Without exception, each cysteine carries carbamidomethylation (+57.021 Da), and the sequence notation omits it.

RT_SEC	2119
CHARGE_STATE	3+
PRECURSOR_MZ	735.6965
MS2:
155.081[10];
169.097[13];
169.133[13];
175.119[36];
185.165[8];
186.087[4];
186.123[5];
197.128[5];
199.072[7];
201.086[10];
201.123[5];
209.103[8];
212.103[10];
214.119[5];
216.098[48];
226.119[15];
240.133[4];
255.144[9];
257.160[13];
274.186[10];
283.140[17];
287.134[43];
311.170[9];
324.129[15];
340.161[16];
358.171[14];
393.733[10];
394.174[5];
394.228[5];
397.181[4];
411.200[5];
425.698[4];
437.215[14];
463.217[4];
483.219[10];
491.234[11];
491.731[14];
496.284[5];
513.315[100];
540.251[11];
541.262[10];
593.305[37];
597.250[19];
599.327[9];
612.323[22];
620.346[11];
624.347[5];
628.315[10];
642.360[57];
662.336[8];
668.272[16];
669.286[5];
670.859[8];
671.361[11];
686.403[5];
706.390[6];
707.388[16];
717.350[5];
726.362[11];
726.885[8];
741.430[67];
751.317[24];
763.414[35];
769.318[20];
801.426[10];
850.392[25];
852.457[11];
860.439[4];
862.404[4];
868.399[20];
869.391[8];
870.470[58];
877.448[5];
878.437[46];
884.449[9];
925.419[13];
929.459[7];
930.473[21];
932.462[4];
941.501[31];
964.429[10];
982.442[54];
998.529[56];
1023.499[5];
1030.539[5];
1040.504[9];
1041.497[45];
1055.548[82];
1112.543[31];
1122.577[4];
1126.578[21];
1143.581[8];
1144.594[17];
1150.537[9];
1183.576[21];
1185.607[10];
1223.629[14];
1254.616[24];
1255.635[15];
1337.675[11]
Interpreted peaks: {"int. GP": 155.08, "int. PA": 169.10, "y1": 175.12, "int. AGG": 186.09, "int. AE": 201.09, "int. TV": 201.12, "b2": 209.10, "int. GGP": 212.10, "int. VGG": 214.12, "int. GPA": 226.12, "int. PAA": 240.13, "y5(2+)": 257.16, "y2": 274.19, "int. GGPA": 283.14, "int. VGGP": 311.17, "b3": 324.13, "b8-H2O(2+)": 425.70, "b4": 437.22, "b9(2+)": 463.22, "int. PAGGAE": 483.22, "b10(2+)": 491.73, "y5-NH3": 496.28, "y5": 513.32, "b11(2+)": 540.25, "b5": 597.25, "y13(2+)": 612.32, "y6-H2O": 624.35, "y6": 642.36, "b6": 668.27, "y7": 741.43, "b7-H2O": 751.32, "b7": 769.32, "b8-H2O": 850.39, "y8-H2O": 852.46, "b8": 868.40, "y8": 870.47, "b9": 925.42, "y20-H2O(2+)": 932.46, "y9": 941.50, "b10-H2O": 964.43, "b10": 982.44, "y10": 998.53, "y11": 1055.55, "y12": 1126.58, "b12": 1150.54, "y13": 1223.63, "y15": 1337.68}
Call: AHDLCATVGGPAGGAEVEPAAVR - 99%
Modified residues: only the fixed ones | Monoisotopic mass: 2204.0644 Da | Precursor mass error: +1.5 ppm | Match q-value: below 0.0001 | Protein match: aldehyde dehydrogenase (NAD(+)) (aldH, Q0RHH2) | Species: Frankia alni | Neutral mass: 2204.068 Da | Residues the ladder does not order: A1-H2, P19-A21
Probable co-eluting peptide: SQAAAYNGLPTYGR/2 at m/z 734.86, with b2 216.10, b3 287.13, b4 358.17, y5 593.31, y6 706.39, y7 763.41, y8 877.45

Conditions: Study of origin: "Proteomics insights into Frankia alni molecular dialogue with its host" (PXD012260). The analysed material came from Frankia alni ACN14a. Sample details: strain: ACN14a. The proteins underwent trypsin digestion. Acquisition instrument: Q Exactive.